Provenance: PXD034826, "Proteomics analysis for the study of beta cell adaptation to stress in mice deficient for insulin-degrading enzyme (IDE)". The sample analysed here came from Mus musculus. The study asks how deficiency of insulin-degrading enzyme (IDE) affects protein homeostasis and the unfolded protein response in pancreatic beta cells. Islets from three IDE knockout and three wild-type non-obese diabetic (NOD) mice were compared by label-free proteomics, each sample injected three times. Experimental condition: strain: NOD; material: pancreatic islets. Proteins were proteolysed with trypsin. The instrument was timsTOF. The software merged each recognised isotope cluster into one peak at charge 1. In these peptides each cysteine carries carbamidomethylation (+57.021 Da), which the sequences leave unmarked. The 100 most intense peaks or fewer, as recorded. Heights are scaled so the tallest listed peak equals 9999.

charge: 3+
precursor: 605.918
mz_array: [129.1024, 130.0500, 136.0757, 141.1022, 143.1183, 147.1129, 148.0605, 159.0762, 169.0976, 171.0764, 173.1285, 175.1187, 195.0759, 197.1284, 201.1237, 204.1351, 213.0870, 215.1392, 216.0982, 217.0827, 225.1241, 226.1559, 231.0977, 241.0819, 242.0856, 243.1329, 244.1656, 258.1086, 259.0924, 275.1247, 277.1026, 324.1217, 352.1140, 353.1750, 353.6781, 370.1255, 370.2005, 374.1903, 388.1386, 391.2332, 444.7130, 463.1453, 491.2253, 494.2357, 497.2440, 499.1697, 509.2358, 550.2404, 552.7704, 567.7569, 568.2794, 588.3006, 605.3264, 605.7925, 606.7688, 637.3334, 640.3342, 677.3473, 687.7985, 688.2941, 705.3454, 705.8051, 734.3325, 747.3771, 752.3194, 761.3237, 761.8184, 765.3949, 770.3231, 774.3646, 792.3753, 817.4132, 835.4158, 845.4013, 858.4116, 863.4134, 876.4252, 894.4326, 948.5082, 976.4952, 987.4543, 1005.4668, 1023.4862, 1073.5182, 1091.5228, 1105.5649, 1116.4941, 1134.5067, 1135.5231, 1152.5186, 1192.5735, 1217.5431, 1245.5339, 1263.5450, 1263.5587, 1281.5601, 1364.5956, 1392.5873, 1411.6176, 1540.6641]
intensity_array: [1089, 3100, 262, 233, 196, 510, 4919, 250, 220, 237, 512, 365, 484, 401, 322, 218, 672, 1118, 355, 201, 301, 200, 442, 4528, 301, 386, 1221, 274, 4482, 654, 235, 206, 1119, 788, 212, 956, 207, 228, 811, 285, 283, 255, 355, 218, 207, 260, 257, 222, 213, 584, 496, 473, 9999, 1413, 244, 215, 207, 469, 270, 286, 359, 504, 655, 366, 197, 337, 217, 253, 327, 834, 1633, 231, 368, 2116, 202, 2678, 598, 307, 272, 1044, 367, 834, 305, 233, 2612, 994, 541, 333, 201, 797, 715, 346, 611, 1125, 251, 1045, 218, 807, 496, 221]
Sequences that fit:
* ELEHKQEEEEEEEE (confident)
PTMs: none | Monoisotopic mass: 1814.7330 Da | Bond coverage: 11 of 13 | Protein match: Chromogranin-A (Chga, P26339) | Location: 334-347 | Taxon: Mus musculus | Neutral mass: 1814.732 Da | Peptide ends: one end was not made by the enzyme
Peak annotations:
148.06 → y1
259.09 → y2-H2O
130.05 → y1-H2O
1263.55 → b10-H2O
215.14 → a2
1281.56 → b10
1005.47 → b8-H2O
388.14 → y3-H2O
1392.59 → b11-H2O
1152.52 → b9
876.43 → b7-H2O
567.76 → b9-H2O^2
705.81 → b11^2
243.13 → b2
747.38 → b6-H2O
491.23 → b4-H2O
761.32 → b12-H2O^2
1134.51 → b9-H2O
770.32 → b12^2
894.43 → b7
1023.49 → b8
225.12 → b2-H2O
509.24 → b4
765.39 → b6
277.10 → y2
374.19 → b6-H2O^2
761.82 → b12-H2O^2 M+1
637.33 → b5